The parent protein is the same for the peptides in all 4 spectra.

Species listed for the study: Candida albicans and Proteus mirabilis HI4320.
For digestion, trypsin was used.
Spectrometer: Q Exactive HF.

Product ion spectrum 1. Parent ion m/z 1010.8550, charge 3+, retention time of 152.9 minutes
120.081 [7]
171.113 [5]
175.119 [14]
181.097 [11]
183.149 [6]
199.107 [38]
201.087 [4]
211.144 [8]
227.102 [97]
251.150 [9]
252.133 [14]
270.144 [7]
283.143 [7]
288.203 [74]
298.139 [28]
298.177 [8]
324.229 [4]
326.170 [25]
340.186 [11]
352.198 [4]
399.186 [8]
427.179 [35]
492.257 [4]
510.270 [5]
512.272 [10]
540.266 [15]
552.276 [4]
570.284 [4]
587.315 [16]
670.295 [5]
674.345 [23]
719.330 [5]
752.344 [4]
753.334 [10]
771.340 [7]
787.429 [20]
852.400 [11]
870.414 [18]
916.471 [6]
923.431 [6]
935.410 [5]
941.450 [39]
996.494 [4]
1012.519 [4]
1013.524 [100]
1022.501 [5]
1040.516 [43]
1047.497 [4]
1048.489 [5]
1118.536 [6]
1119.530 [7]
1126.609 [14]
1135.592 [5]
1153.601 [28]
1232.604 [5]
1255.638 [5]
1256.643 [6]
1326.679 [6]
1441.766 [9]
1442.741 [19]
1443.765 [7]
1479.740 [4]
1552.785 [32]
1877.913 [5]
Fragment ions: y1 = 175.119, y2 = 288.203, y5 = 587.315, y6 = 674.345, y7 = 787.429, y8 = 916.471, y9 = 1013.524, y10 = 1126.609, y11 = 1255.638, y12 = 1326.679, y14 = 1552.785, b2 = 251.150, b3 = 352.198, b5 = 510.270, b6 = 670.295, b7 = 771.340, b8 = 870.414, b9 = 941.450, b10 = 1040.516, b11 = 1153.601, y5-NH3 = 570.284, y9-NH3 = 996.494, b5-H2O = 492.257, b7-H2O = 753.334, b8-H2O = 852.400, b9-H2O = 923.431, b10-H2O = 1022.501, b11-H2O = 1135.592, a10 = 1012.519, int. VA = 171.113, int. LP-CO = 183.149, int. PE-CO = 199.107, int. EA = 201.087, int. LP = 211.144, int. PE = 227.102, int. PEA = 298.139, int. ISP = 298.177, int. PEV = 326.170, int. LPE = 340.186, int. PEAE = 427.179, int. PEAEL = 540.266, y11 isotope = 1256.643
Sequences that fit:
1) IHTSAC[Carbamidomethyl]TVAVLPEVPEAELPEISPSDLR (secure, 99%)

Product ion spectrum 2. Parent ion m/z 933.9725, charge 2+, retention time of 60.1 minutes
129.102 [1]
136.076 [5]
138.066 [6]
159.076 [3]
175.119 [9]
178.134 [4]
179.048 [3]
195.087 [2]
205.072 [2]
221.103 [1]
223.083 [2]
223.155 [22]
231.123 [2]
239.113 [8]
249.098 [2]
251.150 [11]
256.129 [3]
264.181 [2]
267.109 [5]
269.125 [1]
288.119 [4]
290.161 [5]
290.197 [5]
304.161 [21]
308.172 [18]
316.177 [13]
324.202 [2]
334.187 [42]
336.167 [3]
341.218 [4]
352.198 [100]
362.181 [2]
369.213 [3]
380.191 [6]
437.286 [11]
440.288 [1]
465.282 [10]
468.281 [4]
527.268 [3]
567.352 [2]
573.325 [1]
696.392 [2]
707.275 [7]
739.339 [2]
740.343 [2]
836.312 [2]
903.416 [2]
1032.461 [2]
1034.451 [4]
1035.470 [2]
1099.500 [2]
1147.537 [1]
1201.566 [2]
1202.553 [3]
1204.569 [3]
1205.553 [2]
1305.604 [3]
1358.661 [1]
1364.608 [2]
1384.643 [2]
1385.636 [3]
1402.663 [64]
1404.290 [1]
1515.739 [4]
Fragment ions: y1 = 175.119, y2 = 304.161, y5 = 707.275, y6 = 836.312, y8 = 1034.451, y9 = 1147.537, y10 = 1204.569, y11 = 1305.604, y12 = 1402.663, y13 = 1515.739, b3 = 352.198, b4 = 465.282, y12-H2O = 1384.643, y12-NH3 = 1385.636, b3-H2O = 334.187, a3 = 324.202, a4 = 437.286, int. TG = 159.076, int. TH-H2O = 221.103, int. HI-CO = 223.155, int. TH = 239.113, int. HI = 251.150, int. PTG = 256.129, int. IPTG = 369.213, int. PTGIV = 468.281, int. PTGIVV = 567.352
Sequences that fit:
1) ITHIPTGIVVEC[Carbamidomethyl]QDER (secure, 99%)

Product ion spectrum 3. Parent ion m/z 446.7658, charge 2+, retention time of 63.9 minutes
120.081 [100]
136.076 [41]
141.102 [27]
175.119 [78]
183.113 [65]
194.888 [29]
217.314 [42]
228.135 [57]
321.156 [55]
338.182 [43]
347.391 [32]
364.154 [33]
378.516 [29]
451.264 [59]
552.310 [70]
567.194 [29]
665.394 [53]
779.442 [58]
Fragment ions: y1 = 175.119, y2 = 338.182, y3 = 451.264, y4 = 552.310, y5 = 665.394, y6 = 779.442, b2 = 228.135, y2-NH3 = 321.156, Y immonium = 136.076
Sequences that fit:
1) INLTLYR (secure, 99%)

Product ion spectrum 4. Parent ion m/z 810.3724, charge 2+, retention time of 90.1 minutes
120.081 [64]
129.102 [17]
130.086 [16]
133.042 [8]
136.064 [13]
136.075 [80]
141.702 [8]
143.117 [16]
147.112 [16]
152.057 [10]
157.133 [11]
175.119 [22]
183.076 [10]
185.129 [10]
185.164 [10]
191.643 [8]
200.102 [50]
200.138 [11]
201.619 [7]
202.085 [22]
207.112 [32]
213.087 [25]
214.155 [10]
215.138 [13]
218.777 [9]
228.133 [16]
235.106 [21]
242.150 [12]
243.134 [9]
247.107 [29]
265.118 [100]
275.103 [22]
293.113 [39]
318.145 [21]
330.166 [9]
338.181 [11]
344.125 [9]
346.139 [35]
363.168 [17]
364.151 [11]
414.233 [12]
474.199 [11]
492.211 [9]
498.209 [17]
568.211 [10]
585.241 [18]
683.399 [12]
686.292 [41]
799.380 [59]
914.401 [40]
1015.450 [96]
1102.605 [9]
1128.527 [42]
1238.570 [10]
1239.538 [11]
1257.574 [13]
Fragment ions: y1 = 175.119, y2 = 338.181, y3 = 498.209, y4 = 585.241, y5 = 686.292, y6 = 799.380, y7 = 914.401, y8 = 1015.450, y9 = 1128.527, b2 = 293.113, b3 = 364.151, b4 = 492.211, y4-NH3 = 568.211, y10-H2O = 1238.570, b2-H2O = 275.103, b3-H2O = 346.139, b4-H2O = 474.199, a2 = 265.118, int. AQ = 200.102, int. YA-CO = 207.112, int. QL-CO = 214.155, int. LT = 215.138, int. YA = 235.106, int. QL = 242.150, int. LTD = 330.166, int. YAQ = 363.168, int. AQLT = 414.233, C(cam) immonium = 133.042, Y immonium = 136.075
Sequences that fit:
1) EYAQLTDITSC[Carbamidomethyl]YR (secure, 99%)

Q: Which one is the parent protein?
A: Peptide chain release factor 1 (prfA, B4EVR7, Proteus mirabilis).

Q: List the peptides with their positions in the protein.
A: EYAQLTDITSCYR (41-53), IHTSACTVAVLPEVPEAELPEISPSDLR (196-223), ITHIPTGIVVECQDER (246-261), INLTLYR (322-328).

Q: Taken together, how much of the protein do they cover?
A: 64 of 360 residues, which is 18%.